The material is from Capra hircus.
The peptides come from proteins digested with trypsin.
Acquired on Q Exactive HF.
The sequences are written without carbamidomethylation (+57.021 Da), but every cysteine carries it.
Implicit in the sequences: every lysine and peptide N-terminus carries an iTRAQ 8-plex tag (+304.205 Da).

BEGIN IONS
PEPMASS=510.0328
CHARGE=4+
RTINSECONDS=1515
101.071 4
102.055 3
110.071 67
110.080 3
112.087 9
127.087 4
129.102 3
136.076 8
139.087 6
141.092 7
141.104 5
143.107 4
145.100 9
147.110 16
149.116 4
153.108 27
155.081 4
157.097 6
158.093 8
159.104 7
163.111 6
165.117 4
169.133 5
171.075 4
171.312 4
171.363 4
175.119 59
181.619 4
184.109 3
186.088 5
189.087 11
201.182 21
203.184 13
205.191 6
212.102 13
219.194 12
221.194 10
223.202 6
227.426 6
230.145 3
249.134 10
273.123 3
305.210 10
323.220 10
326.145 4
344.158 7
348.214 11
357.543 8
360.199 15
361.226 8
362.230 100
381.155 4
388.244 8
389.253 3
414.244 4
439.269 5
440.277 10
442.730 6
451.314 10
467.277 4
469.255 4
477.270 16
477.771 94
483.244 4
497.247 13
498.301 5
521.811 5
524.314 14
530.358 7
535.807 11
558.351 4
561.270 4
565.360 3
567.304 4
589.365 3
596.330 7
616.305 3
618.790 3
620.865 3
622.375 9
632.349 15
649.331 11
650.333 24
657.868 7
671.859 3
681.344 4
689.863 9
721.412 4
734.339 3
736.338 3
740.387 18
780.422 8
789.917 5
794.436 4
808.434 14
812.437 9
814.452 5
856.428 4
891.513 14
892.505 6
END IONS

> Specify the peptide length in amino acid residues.
16 residues long.

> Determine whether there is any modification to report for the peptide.
Yes, the peptide is modified: deamidation on N5.

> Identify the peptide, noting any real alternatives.
GPVTN[+0.9840]TDRPVVVHGQR
Match confidence: 0.99

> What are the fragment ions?
| m/z | ion |
|---|---|
| 101.071 | imm. Q |
| 110.071 | imm. H |
| 112.087 | imm. R-NH3 |
| 158.093 | y1-NH3 |
| 175.119 | y1 |
| 249.134 | y4^2 |
| 360.199 | y3 |
| 362.230 | b1 |
| 524.314 | y9^2 |
| 530.358 | a3 |
| 558.351 | b3 |
| 596.330 | y5 |
| 632.349 | y11^2 |
| 671.859 | b10^2 |
| 681.344 | y12-NH3^2 |
| 689.863 | y12^2 |
| 721.412 | b11^2 |
| 740.387 | y13^2 |
| 789.917 | y14^2 |
| 891.513 | y8 |

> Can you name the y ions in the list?
y1, y3, y4, y5, y8, y9, y11, y12, y13 and y14.

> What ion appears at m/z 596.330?
m/z 596.330 is y5: the last 5 residues (VHGQR), charge 1+.

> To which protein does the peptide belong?
Transmembrane protein 177 (A0A8C2R051), residues 187 to 202; the same sequence is also encoded elsewhere (other genes: 2).